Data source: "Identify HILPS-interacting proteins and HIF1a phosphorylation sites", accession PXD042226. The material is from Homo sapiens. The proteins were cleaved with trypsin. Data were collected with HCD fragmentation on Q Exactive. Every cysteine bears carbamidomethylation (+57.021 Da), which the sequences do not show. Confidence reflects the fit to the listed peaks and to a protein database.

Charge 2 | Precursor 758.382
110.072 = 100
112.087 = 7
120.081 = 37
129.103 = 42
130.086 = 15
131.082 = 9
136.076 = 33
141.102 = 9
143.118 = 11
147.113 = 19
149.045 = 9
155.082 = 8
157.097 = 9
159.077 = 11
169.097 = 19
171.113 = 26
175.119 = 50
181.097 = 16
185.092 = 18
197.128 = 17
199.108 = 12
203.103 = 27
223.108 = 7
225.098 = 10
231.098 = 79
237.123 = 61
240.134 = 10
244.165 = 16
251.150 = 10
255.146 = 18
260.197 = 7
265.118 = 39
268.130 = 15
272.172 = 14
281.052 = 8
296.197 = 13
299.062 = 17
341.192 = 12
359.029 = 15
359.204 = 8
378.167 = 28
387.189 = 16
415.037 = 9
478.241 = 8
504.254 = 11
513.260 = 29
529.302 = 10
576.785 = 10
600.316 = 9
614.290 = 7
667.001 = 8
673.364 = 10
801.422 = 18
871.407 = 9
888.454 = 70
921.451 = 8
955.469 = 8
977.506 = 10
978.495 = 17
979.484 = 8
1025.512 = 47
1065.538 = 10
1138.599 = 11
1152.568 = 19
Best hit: TEFLHSQNSLSPR
Certainty: 0.99
Modified residues: none
Formula: C65H102N20O22
Share of listed intensity explained: 50%
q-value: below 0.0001
Protein match: Signal-induced proliferation-associated protein 1 (SIPA1, Q96FS4)
Species: Homo sapiens
Neutral mass: 1514.749 Da
Assignments:
| m/z | ion |
|---|---|
| 110.072 | imm H |
| 112.087 | imm R-NH3 |
| 120.081 | imm F |
| 157.097 | SP-CO internal |
| 175.119 | y1 |
| 185.092 | SP internal |
| 203.103 | a2 |
| 225.098 | HS internal |
| 231.098 | b2 |
| 251.150 | LH internal |
| 255.146 | y2-NH3 |
| 272.172 | y2 |
| 341.192 | y3-H2O |
| 359.204 | y3 |
| 378.167 | b3 |
| 504.254 | y9-H2O(2+) |
| 513.260 | y9(2+) |
| 614.290 | b11-NH3(2+) |
| 673.364 | y6 |
| 801.422 | y7 |
| 888.454 | y8 |
| 1025.512 | y9 |
| 1138.599 | y10 |